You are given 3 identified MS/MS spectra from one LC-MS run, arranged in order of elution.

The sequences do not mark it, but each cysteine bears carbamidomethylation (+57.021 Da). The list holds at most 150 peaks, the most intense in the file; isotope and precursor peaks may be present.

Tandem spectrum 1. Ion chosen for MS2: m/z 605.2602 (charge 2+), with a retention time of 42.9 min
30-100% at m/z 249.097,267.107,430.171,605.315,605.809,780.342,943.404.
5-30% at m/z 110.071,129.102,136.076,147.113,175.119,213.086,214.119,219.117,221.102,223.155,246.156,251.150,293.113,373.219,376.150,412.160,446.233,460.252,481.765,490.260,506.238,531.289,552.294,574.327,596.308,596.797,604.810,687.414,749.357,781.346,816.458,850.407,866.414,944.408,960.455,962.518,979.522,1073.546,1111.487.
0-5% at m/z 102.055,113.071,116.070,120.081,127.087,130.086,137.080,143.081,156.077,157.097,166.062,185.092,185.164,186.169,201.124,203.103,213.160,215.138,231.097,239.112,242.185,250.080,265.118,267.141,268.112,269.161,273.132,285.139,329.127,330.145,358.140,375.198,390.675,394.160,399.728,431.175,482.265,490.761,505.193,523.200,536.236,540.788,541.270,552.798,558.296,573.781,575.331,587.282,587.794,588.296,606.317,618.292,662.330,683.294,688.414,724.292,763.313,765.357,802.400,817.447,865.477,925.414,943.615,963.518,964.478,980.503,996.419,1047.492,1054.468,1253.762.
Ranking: {"EHYPFCSNR": "strong"}
Matched peaks: {"175.119": "y1", "683.294": "y5", "780.342": "y6", "390.675": "y6++", "943.404": "y7", "267.107": "b2", "430.171": "b3", "763.313": "y6-NH3", "249.097": "b2-H2O", "412.160": "b3-H2O", "102.055": "a1", "239.112": "a2", "110.071": "H immonium", "120.081": "F immonium", "136.076": "Y immonium", "137.080": "Y immonium isotope", "268.112": "b2 isotope", "431.175": "b3 isotope", "781.346": "y6 isotope", "944.408": "y7 isotope"}
Likely co-fragmented peptide: VGGM(ox)TSMASPTR (2+, m/z 605.78): b2 157.097, b3 214.119, y3 373.219, y4 460.252, y5 531.289, y6 662.330, y7 749.357, y8 850.407, y10 1054.468, y11 1111.487

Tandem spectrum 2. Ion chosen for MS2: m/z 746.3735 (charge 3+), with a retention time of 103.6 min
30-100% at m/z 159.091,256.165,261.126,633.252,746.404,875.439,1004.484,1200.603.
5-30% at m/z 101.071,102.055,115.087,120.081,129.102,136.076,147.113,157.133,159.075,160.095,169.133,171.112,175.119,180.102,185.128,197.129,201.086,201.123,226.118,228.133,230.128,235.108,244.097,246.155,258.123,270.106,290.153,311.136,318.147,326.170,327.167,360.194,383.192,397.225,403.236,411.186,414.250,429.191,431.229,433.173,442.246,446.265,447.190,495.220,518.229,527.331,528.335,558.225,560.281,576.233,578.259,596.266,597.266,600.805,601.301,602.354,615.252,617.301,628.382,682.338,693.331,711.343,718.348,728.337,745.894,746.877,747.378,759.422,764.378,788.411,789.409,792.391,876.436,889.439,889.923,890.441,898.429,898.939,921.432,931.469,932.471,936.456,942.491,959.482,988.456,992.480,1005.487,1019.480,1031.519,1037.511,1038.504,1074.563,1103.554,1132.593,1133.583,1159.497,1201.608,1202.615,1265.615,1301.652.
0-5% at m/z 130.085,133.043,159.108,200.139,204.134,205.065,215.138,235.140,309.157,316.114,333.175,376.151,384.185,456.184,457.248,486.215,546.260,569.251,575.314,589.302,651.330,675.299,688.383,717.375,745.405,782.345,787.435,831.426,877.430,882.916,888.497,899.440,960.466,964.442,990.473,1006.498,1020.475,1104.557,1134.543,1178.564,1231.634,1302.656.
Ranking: {"ALAWPGDPQTPVESCTPALAR": "very strong"}
Matched peaks: {"175.119": "y1", "246.155": "y2", "527.331": "y5", "628.382": "y6", "788.411": "y7", "875.439": "y8", "1004.484": "y9", "1103.554": "y10", "1200.603": "y11", "600.805": "y11++", "1301.652": "y12", "651.330": "y12++", "898.429": "y17++", "185.128": "b2", "256.165": "b3", "442.246": "b4", "711.343": "b7", "936.456": "b9", "1037.511": "b10", "889.439": "y17-H2O++", "889.923": "y17-NH3++", "693.331": "b7-H2O", "157.133": "a2", "414.250": "a4", "270.106": "int(PGD)", "309.157": "int(PQT-H2O)", "326.170": "int(PVE)", "327.167": "int(PQT)", "456.184": "int(WPGD)", "495.220": "int(PGDPQ)", "596.266": "int(PGDPQT)", "101.071": "Q immonium", "102.055": "E immonium", "133.043": "C(cam) immonium", "159.091": "W immonium", "160.095": "W immonium isotope", "528.335": "y5 isotope", "597.266": "int(PGDPQT) isotope", "789.409": "y7 isotope", "876.436": "y8 isotope", "898.939": "y17++ isotope", "899.440": "y17++ 2nd isotope", "1005.487": "y9 isotope", "1006.498": "y9 2nd isotope", "1104.557": "y10 isotope", "1201.608": "y11 isotope", "1202.615": "y11 2nd isotope", "1302.656": "y12 isotope"}

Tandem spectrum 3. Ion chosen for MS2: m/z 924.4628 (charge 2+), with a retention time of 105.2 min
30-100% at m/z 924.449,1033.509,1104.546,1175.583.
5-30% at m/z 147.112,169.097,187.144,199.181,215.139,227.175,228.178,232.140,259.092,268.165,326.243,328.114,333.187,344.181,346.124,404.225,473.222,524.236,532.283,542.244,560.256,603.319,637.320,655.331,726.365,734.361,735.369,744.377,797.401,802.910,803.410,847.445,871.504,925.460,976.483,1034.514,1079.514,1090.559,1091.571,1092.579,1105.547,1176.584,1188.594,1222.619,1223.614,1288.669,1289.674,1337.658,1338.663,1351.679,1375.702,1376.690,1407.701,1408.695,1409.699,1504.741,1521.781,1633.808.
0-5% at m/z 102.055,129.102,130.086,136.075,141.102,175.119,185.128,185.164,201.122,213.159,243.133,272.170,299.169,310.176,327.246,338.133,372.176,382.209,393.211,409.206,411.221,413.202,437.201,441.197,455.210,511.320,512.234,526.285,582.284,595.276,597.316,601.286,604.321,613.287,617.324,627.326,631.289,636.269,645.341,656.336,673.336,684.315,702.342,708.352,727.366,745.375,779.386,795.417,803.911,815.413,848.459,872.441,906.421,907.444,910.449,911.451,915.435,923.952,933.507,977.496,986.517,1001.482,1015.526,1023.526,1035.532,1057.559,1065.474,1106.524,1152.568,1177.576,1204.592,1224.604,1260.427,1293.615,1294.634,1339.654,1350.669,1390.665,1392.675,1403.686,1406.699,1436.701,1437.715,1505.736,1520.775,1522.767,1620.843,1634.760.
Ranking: {"TIEESLAAGELMAQATGR": "very strong"}
Matched peaks: {"175.119": "y1", "232.140": "y2", "333.187": "y3", "404.225": "y4", "532.283": "y5", "603.319": "y6", "734.361": "y7", "847.445": "y8", "976.483": "y9", "1033.509": "y10", "1104.546": "y11", "1175.583": "y12", "1288.669": "y13", "1375.702": "y14", "1504.741": "y15", "215.139": "b2", "344.181": "b3", "473.222": "b4", "560.256": "b5", "673.336": "b6", "744.377": "b7", "815.413": "b8", "872.441": "b9", "1001.482": "b10", "455.210": "b4-H2O", "542.244": "b5-H2O", "655.331": "b6-H2O", "726.365": "b7-H2O", "797.401": "b8-H2O", "187.144": "a2", "645.341": "a6", "185.128": "int(LA)", "201.122": "int(SL)", "243.133": "int(IE)", "259.092": "int(EE)", "328.114": "int(EES-H2O)", "346.124": "int(EES)", "372.176": "int(IEE)", "102.055": "E immonium", "604.321": "y6 isotope", "656.336": "b6-H2O isotope", "727.366": "b7-H2O isotope", "735.369": "y7 isotope", "745.375": "b7 isotope", "1034.514": "y10 isotope", "1105.547": "y11 isotope", "1176.584": "y12 isotope", "1289.674": "y13 isotope", "1505.736": "y15 isotope"}

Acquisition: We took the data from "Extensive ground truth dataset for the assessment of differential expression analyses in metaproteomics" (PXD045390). Cleaved with trypsin. Fragment spectra were generated by HCD and measured on Orbitrap Exploris 480.